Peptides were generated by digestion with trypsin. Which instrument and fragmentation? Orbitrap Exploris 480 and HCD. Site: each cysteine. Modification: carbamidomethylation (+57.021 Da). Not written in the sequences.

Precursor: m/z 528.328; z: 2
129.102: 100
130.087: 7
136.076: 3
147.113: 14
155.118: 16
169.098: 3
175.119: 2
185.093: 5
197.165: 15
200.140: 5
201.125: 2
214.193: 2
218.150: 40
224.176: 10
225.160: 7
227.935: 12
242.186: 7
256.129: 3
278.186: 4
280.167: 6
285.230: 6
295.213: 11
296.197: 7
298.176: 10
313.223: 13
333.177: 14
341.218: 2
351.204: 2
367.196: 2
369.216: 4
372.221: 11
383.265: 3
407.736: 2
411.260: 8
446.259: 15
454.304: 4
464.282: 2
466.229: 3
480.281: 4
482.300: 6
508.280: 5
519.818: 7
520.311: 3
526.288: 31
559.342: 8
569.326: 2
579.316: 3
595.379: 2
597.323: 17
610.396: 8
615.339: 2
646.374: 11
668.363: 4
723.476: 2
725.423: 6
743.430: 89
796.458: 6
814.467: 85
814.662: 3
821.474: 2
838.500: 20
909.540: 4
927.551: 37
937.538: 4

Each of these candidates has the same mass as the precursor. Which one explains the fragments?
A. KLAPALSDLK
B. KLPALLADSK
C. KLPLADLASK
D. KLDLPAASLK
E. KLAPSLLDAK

KLAPSLLDAK, choice E.

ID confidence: confident, 99%
Marked peaks: y1-H2O 129.102; y1-NH3 130.087; y1 147.113; int. AP 169.098; int. PS 185.093; y2-H2O 200.140; y2-NH3 201.125; a2 214.193; y2 218.150; b2-H2O 224.176; b2-NH3 225.160; b2 242.186; int. APS 256.129; int. PSL-H2O 280.167; a3 285.230; b3-H2O 295.213; b3-NH3 296.197; int. PSL 298.176; b3 313.223; y3 333.177; int. LAPS 369.216; y7++ 372.221; y8++ 407.736; int. PSLL 411.260; y4 446.259; y9++ 464.282; b5-NH3 480.281; p-NH3++ 519.818; int. PSLLD 526.288; y5 559.342; int. PSLLDA 597.323; b6 610.396; y6 646.374; b7 723.476; y7-H2O 725.423; y7 743.430; y8-H2O 796.458; y8 814.467; b8-NH3 821.474; b8 838.500; b9 909.540; y9 927.551